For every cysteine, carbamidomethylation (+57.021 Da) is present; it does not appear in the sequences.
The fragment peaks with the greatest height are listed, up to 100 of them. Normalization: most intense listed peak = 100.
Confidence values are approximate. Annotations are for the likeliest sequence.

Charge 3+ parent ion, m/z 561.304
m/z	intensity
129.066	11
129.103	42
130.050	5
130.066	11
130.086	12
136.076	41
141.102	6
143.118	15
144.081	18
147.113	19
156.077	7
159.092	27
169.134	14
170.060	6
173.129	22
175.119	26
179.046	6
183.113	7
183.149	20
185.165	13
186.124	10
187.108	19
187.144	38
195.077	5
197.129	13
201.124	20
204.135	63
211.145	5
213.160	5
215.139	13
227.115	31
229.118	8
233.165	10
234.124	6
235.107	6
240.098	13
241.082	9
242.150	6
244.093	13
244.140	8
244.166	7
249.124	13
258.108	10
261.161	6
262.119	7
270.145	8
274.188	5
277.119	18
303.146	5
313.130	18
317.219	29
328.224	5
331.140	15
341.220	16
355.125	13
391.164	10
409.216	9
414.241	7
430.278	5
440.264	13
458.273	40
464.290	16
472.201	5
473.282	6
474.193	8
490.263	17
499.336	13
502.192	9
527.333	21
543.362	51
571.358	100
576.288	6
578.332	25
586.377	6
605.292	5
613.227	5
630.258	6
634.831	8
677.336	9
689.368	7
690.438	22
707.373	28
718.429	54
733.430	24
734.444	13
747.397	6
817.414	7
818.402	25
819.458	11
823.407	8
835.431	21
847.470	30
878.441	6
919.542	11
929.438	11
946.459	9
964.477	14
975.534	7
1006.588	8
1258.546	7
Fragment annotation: 147.11: y1 +K, 204.14: y2 +G, 317.22: y3 +L, 464.29: y4 +F, 578.33: y5 +N, 707.37: y6 +E, 835.43: y7 +Q, 964.48: y8 +E, 244.14: b2 +SR, 458.27: b4 +LT, 571.36: b5 +I, 718.43: b6 +F, 847.47: b7 +E, 975.53: b8 +Q, 129.10: y1-H2O, 130.09: y1-NH3, 186.12: y2-H2O, 187.11: y2-NH3, 689.37: y6-H2O, 818.40: y7-NH3, 409.22: y7-H2O++, 946.46: y8-H2O, 227.12: b2-NH3, 440.26: b4-H2O, 430.28: a4, 543.36: a5, 328.22: internal LTI, 391.16: internal ENF
Candidates:
1. SRLTIFEQENFLGK [99%]
Mods: none; Molecular formula: C76H120N20O23; Matched intensity: 46%; Bonds covered: 11 of 13; Protein match: Beta-crystallin A4 (CRYBA4, P53673); Location: 105-118; Organism: Homo sapiens; Observed mass: 1680.890 Da; Specificity: one end was not made by the enzyme

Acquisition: Source species: Homo sapiens. Conditions of this sample: material: lens fiber cells; extract: urea-insoluble fraction; lens region: inner nucleus. The proteins underwent trypsin digestion. The peptide ions were fragmented by HCD; the mass spectrometer was Q Exactive.